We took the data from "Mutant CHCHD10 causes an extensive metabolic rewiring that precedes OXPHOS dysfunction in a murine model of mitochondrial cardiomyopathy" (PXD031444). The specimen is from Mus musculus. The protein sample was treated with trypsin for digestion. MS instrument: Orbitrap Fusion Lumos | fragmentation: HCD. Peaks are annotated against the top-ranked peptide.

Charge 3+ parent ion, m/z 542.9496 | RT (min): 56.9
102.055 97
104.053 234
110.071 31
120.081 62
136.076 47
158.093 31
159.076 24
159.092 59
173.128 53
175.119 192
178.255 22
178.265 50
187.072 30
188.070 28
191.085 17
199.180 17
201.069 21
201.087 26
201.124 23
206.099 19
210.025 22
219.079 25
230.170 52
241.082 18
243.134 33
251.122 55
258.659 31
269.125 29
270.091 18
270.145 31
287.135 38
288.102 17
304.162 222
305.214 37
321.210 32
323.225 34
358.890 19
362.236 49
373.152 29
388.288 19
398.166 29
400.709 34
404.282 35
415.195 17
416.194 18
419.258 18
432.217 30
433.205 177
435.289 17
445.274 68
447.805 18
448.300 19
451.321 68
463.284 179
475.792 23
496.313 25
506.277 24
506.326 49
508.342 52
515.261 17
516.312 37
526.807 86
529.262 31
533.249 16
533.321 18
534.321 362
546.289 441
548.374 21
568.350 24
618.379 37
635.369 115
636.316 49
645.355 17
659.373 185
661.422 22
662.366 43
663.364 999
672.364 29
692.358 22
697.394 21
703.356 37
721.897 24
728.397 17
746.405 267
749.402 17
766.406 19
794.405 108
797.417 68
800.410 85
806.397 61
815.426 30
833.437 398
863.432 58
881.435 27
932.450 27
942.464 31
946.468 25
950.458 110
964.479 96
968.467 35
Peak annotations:
mz,ion
102.055,E immonium
104.053,M immonium
158.093,y1-NH3
173.128,internal SI-CO
175.119,y1
191.085,internal MS-CO
201.069,internal MS-H2O
201.087,internal AE
201.124,internal SI
219.079,internal MS
243.134,internal LE
287.135,y2-NH3
304.162,y2
305.214,intact tag
362.236,b1
415.195,y3-H2O
433.205,y3
435.289,a2
445.274,b2-H2O
463.284,b2
506.326,a3
516.312,b3-H2O
529.262,y4-NH3
534.321,b3
546.289,y4
635.369,a4
645.355,b4-H2O
659.373,y5
663.364,b4
728.397,y6-H2O
746.405,y6
766.406,a5
794.405,b5
815.426,y7-H2O
833.437,y7
863.432,b6-H2O
881.435,b6
946.468,y8-H2O
950.458,b7-H2O
964.479,y8
968.467,b7
Best hit: (+304.21)-GTAEMSSILEER
Match confidence: 0.99
Next best: none found
PTMs: a TMTpro tag on the N-terminus
Elemental formula: C61[13C]7H116N16[15N]2O25S
Theoretical neutral mass: 1625.8255 Da
Precursor mass error: +0.9 ppm
Matched intensity: 72%
Measured neutral mass: 1625.827 Da
Order not fixed by the main ion series: none